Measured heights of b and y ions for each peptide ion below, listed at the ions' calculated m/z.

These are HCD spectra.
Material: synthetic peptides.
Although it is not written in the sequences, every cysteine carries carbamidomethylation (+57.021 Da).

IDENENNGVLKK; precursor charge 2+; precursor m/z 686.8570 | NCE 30
147.113 33 y1
229.118 44 b2
275.208 23 y2
358.161 10 b3
388.292 27 y3
472.204 6 b4
487.360 4 y4
508.280 20 y9++
544.382 18 y5
572.801 66 y10++
601.246 4 b5
630.315 100 y11++
658.425 17 y6
772.468 33 y7
901.510 28 y8
985.422 11 b9
1015.553 38 y9
1144.596 32 y10
1259.623 33 y11

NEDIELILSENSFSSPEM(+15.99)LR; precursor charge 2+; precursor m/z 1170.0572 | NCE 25
175.119 11 y1
244.093 10 b2
288.203 5 y2
359.120 18 b3
472.204 16 b4
601.246 31 b5
661.334 82 y5
714.330 66 b6
748.366 45 y6
827.415 87 b7
835.398 39 y7
940.499 37 b8
982.466 29 y8
1027.531 14 b9
1069.498 27 y9
1156.573 5 b10
1183.541 47 y10
1270.616 5 b11
1312.584 31 y11
1357.648 5 b12
1399.616 100 y12
1512.700 95 y13
1625.784 27 y14
1738.868 6 y15

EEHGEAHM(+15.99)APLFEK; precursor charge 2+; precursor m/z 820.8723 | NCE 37
147.113 72 y1
276.155 63 y2
395.659 28 b7++
396.151 65 b3
423.224 69 y3
469.177 47 b8++
504.696 39 b9++
633.361 100 y5
653.253 35 b6
704.398 34 y6
790.311 32 b7
851.433 27 y7

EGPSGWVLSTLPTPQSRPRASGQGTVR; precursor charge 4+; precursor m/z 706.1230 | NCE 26
175.119 3 y1
187.071 2 b2
284.124 1 b3
565.640 13 y16+++
603.334 8 y17+++
614.257 2 b6
636.350 1 y12++
637.017 15 y18+++
666.028 47 y19+++
703.722 100 y20+++
706.708 7 b20+++
713.325 3 b7
736.745 87 y21+++
748.906 1 y14++
775.406 1 y8
797.412 1 b23+++
798.772 28 y22+++
799.430 17 y15++
817.779 32 y23+++
826.409 3 b8
846.789 10 y24+++
847.956 4 y16++
850.102 1 b25+++
879.140 9 y25+++
898.147 2 y26+++
998.538 2 y19++

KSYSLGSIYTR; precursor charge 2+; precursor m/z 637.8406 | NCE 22
175.119 15 y1
216.134 24 b2
276.167 4 y2
379.198 14 b3
466.230 7 b4
552.314 7 y4
573.793 2 y10++
579.314 37 b5
636.335 8 b6
639.346 16 y5
696.367 77 y6
723.367 4 b7
809.452 22 y7
836.451 6 b8
896.484 36 y8
999.515 5 b9
1059.547 39 y9
1100.562 4 b10
1146.579 100 y10

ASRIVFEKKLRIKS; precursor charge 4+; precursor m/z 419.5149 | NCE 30
106.050 66 y1
159.076 6 b2
214.634 6 b4++
234.145 6 y2
264.169 6 b5++
315.178 35 b3
372.758 22 y6++
383.577 23 y9+++
436.806 56 y7++
443.610 4 b11+++
501.327 36 y8++
506.328 18 y12+++
524.003 29 b13+++
527.330 82 b5
535.338 99 y13+++
574.861 100 y9++
624.395 15 y10++
664.912 4 b11++
674.398 15 b6
680.937 6 y11++
744.509 33 y6
803.441 12 b7
872.604 9 y7
931.536 5 b8

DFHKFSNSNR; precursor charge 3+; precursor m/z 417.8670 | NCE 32
175.119 24 y1
188.601 2 y3++
263.103 5 b2
289.162 20 y2
338.166 1 b5++
376.194 100 y3
381.682 3 b6++
400.162 18 b3
426.720 26 y7++
490.237 38 y4
495.249 61 y8++
528.257 8 b4
577.269 58 y5
675.325 4 b5
724.337 90 y6
762.357 7 b6
852.432 27 y7

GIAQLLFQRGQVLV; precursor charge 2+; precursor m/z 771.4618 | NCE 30
118.086 3 y1
171.113 30 b2
231.170 40 y2
242.150 30 b3
330.239 5 y3
370.208 33 b4
483.293 41 b5
514.306 4 b9++
542.817 6 b10++
596.377 23 b6
606.846 34 b11++
656.380 25 b12++
671.420 25 y6
712.922 3 b13++
743.445 7 b7
799.478 32 y7
871.504 3 b8
946.547 100 y8
1027.605 18 b9
1059.631 96 y9
1084.626 8 b10
1172.715 47 y10
1212.685 33 b11
1300.774 11 y11
1311.753 35 b12
1371.811 6 y12

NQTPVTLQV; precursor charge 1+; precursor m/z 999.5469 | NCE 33
243.109 100 b2
246.145 21 y2
344.156 53 b3
359.229 6 y3
441.209 4 b4
460.277 7 y4
540.278 13 b5
641.325 5 b6
656.398 43 y6
754.409 8 b7
757.445 4 y7
882.468 2 b8

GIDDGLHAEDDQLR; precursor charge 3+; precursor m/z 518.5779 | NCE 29
171.113 14 b2
175.119 4 y1
286.140 2 b3
401.167 1 b4
416.262 4 y3
492.231 22 y8++
531.289 3 y4
548.773 3 y9++
571.272 1 b6
577.283 15 y10++
634.797 16 y11++
646.315 4 y5
692.310 100 y12++
775.358 5 y6
846.395 10 y7
983.454 4 y8

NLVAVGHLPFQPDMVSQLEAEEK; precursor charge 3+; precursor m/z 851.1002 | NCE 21
147.113 5 y1
228.134 35 b2
276.155 4 y2
327.203 39 b3
398.240 12 b4
405.198 6 y3
476.235 12 y4
497.308 8 b5
588.830 40 b11++
605.278 9 y5
688.324 100 y12++
694.870 18 b13++
718.362 13 y6
760.390 13 b14++
804.473 16 b8
809.924 13 b15++
846.420 18 y7
874.414 4 y15++
933.452 57 y8
974.011 8 b18++
1027.996 10 y18++
1032.521 19 y9
1038.533 5 b19++
1048.594 15 b10
1077.530 12 y19++
1113.049 34 y20++
1162.583 28 y21++
1163.561 25 y10
1176.652 52 b11
1375.641 49 y12

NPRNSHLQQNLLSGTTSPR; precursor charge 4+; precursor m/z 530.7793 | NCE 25
175.119 1 y1
230.629 1 y4++
272.172 2 y2
281.153 2 y5++
353.180 2 y7++
353.673 1 b6++
359.185 1 b9+++
359.204 8 y3
397.199 11 b10+++
410.215 2 b7++
434.894 6 b11+++
460.251 16 y4
472.588 1 b12+++
474.244 2 b8++
482.247 1 b4
501.599 9 b13+++
538.273 12 b9++
554.289 2 b15+++
561.299 6 y5
595.295 100 b10++
618.321 17 y6
649.333 1 b18+++
651.837 96 b11++
705.353 58 y7
708.379 22 b12++
751.895 5 b13++
780.406 4 b14++
818.437 8 y8
819.422 4 b7
830.929 1 b15++
947.481 1 b8